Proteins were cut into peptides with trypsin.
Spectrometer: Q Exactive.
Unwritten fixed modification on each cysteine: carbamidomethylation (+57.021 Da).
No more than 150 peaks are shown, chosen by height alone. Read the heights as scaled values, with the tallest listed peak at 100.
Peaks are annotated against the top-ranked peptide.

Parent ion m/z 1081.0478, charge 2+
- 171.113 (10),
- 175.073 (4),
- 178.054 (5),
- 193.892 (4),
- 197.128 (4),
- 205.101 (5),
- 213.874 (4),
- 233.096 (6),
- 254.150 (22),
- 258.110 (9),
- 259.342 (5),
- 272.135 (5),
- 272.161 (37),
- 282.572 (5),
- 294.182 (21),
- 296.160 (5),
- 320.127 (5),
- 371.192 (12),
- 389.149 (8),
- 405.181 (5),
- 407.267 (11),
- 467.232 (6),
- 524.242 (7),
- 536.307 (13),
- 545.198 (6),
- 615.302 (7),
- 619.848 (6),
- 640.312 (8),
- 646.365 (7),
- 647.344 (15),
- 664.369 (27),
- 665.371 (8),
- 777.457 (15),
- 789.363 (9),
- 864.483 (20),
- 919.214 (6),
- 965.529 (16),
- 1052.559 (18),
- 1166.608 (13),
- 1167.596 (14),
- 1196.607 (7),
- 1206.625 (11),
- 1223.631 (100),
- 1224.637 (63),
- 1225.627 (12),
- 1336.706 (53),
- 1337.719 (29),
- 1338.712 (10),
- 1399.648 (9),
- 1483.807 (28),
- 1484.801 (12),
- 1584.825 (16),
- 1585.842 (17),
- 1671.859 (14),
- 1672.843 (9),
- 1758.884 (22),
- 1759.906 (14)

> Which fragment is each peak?
y2 = 294.182 | y3 = 407.267 | y4 = 536.307 | y5 = 664.369 | y6 = 777.457 | y7 = 864.483 | y8 = 965.529 | y9 = 1052.559 | y10 = 1166.608 | y11 = 1223.631 | y12 = 1336.706 | y13 = 1483.807 | y14 = 1584.825 | y15 = 1671.859 | y16 = 1758.884 | b2 = 171.113 | b3 = 272.161 | y5-H2O = 646.365 | y5-NH3 = 647.344 | b3-H2O = 254.150 | internal SS = 175.073 | internal TM-CO = 205.101 | internal TM = 233.096 | internal QE = 258.110 | internal TMS = 320.127 | internal IQE = 371.192 | y5 13C = 665.371 | y11 13C = 1224.637 | y12 13C = 1337.719 | y12 13C2 = 1338.712 | y13 13C = 1484.801 | y14 13C = 1585.842

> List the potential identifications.
GLTMSSTFIGNSTSIQELFK (prob. 0.99)